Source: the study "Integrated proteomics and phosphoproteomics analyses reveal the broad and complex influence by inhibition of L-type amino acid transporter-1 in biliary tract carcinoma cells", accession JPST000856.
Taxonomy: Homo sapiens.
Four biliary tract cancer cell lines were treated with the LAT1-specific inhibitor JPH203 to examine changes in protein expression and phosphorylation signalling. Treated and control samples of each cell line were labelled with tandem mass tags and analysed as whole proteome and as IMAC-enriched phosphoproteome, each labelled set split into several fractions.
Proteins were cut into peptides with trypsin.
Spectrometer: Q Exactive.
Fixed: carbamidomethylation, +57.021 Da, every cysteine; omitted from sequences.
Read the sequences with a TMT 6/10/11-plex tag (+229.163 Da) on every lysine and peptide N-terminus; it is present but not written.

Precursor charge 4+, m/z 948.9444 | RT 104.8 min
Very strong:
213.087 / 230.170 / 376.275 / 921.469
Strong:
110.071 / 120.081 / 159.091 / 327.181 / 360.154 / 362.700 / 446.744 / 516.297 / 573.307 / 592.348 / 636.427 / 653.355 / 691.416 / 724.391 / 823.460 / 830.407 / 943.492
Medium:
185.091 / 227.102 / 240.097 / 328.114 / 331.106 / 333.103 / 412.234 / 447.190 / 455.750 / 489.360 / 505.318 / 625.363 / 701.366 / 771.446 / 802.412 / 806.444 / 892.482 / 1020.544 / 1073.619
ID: ASAGHAVSIAQDDAGADDWETDPDFVN[+0.9840]DVSEK at M+1, probability 0.90
Mods: deamidation on N27
Elemental formula: C156[13C]8H245N39[15N]2O62
Calculated mass: 3790.7488 Da
Taxon: Homo sapiens
Explained peaks: imm(H) 110.071; imm(F) 120.081; imm(W) 159.091; int. DP-CO 185.091; int. DP 213.087; intact tag 230.170; b5^2 327.181; int. DPD 328.114; int. PDF 360.154; b6^2 362.700; y1 376.275; b7^2 412.234; b8-H2O^2 446.744; b8^2 455.750; y2 505.318; b4 516.297; y3 592.348; a5 625.363; b5 653.355; y4 691.416; b6 724.391; y5 806.444; b7 823.460; b8-H2O 892.482; y6 921.469; y7 1020.544